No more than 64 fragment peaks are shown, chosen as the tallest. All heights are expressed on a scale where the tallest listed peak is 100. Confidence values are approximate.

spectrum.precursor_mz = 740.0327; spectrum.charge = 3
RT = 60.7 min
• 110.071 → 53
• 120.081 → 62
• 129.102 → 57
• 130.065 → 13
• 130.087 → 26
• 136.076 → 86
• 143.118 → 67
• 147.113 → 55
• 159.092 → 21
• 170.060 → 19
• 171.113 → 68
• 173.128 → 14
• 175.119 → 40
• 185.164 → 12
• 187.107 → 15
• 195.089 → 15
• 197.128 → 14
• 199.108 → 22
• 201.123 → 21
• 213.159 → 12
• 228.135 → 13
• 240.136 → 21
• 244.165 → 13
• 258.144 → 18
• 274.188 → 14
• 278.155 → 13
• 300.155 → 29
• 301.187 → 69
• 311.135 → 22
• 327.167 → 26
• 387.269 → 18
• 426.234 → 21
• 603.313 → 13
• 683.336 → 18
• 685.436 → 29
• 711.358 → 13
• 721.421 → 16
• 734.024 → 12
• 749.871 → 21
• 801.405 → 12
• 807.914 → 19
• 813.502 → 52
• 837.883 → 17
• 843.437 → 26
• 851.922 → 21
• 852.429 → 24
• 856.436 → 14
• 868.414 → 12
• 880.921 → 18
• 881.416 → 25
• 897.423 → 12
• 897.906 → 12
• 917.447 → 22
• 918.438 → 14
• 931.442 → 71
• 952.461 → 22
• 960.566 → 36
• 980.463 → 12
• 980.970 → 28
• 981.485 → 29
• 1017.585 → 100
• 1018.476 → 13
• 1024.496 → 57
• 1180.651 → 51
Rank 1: GLSVTFDGKREDYFPDLMK
Reliability: 90%
Molecular formula: C100H152N24O31S
Monoisotopic mass: 2217.0776 Da
Precursor mass error: -0.6 ppm
Share of listed intensity explained: 41%
Bond coverage: 8 of 18
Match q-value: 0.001
Precursor neutral mass: 2217.076 Da
Order not fixed by the main ion series: G1-L2, F6-D7, G8-F14, P15-L17
Peak labels:
ion	m/z
immonium Y	136.076
y15++	931.442
b2+	171.113
a2+	143.118
immonium F	120.081
y17++	1024.496
y1-H2O+	129.102
y1+	147.113
y16++	980.970
y1-NH3+	130.087
y14++ isotope	881.416
b3-H2O+	240.136
y12++	749.871
b3+	258.144
y17+++	683.336
y14++	880.921
y5+	603.313
y2+	278.155
precursor-H2O+++	734.024
Likely co-fragmented peptide: LGEYGFQNAILVR (2+), giving y1+ 175.119, y2+ 274.188, b3+ 300.155, y3+ 387.269, y6+ 685.436, y8+ 960.566, y9+ 1017.585, y10+ 1180.651

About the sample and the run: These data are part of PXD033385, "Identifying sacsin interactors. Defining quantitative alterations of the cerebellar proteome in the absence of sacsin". The study's record names Homo sapiens and Mus musculus. Protein digestion was performed with trypsin. Spectra were acquired by HCD fragmentation.